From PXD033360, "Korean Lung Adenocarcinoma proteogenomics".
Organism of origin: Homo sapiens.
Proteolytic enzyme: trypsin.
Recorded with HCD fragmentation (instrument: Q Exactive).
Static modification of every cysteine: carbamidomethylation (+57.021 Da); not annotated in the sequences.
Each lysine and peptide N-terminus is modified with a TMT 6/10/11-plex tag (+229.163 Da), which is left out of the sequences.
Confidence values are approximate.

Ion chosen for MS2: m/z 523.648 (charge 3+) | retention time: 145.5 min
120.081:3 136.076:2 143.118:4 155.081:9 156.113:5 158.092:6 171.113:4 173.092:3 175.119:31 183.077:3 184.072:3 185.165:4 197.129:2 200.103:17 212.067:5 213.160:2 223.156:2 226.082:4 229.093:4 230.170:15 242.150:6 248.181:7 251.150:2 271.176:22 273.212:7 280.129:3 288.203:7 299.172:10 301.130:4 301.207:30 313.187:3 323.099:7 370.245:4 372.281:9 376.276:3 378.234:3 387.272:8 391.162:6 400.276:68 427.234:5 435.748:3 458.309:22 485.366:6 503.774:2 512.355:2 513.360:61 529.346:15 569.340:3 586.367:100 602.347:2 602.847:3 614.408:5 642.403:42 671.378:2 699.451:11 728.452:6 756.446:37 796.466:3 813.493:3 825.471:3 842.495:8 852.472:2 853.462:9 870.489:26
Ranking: {"AVLENNLGAAVLR": 0.99}
Molecular formula: C66[13C]4H122N19[15N]O20 | Bonds covered: 12 of 12 | From protein: Methionine adenosyltransferase 2 subunit beta (MAT2B, Q9NZL9) | Protein positions: 169-181 | Protein's organism: Homo sapiens | Neutral mass: 1567.922 Da | Order not shown by the fragments: none
Fragment annotation: internal LG-CO (143.118), y1-NH3 (158.092), internal LG (171.113), y1 (175.119), internal VL-CO (185.165), internal GAA (200.103), internal VL (213.160), internal NN (229.093), whole tag (230.170), internal LGA (242.150), y2-NH3 (271.176), a1 (273.212), y2 (288.203), internal GAAV (299.172), b1 (301.207), internal LGAA (313.187), y3-NH3 (370.245), a2 (372.281), y3 (387.272), b2 (400.276), y4 (458.309), a3 (485.366), b3 (513.360), y5 (529.346), y6-NH3 (569.340), y6 (586.367), a4 (614.408), b4 (642.403), y7 (699.451), a5 (728.452), b5 (756.446), y8-NH3 (796.466), y8 (813.493), a6 (842.495), b6-H2O (852.472), b6-NH3 (853.462), b6 (870.489)